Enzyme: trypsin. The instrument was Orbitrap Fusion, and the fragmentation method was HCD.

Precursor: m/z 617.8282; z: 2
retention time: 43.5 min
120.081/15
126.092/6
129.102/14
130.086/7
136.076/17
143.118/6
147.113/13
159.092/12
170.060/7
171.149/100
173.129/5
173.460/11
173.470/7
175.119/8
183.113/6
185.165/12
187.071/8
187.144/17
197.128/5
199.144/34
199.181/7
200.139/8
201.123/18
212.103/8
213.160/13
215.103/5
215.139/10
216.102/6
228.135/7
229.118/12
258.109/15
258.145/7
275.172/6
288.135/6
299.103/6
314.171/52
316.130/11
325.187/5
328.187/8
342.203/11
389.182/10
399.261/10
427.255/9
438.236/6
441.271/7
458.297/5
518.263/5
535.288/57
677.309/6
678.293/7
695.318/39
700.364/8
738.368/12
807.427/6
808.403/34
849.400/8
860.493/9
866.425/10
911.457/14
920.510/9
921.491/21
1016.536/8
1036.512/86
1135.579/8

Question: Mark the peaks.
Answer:
* 129.102 = y1-H2O
* 130.086 = y1-NH3
* 136.076 = immonium Y
* 147.113 = y1
* 171.149 = a2
* 199.144 = b2
* 201.123 = internal DL-CO
* 215.103 = internal VD
* 229.118 = internal DL
* 258.145 = y2-NH3
* 275.172 = y2
* 314.171 = b3
* 328.187 = internal VDL
* 342.203 = internal DLL
* 389.182 = internal PYQ
* 399.261 = a4
* 427.255 = b4
* 438.236 = y3
* 441.271 = internal VDLL
* 518.263 = y4-NH3
* 535.288 = y4
* 678.293 = y5-NH3
* 695.318 = y5
* 700.364 = b6
* 808.403 = y6
* 921.491 = y7
* 1036.512 = y8
* 1135.579 = y9

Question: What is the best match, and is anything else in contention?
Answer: VVDLLC(cam)PYQK
Confidence in the match: near certain, 99%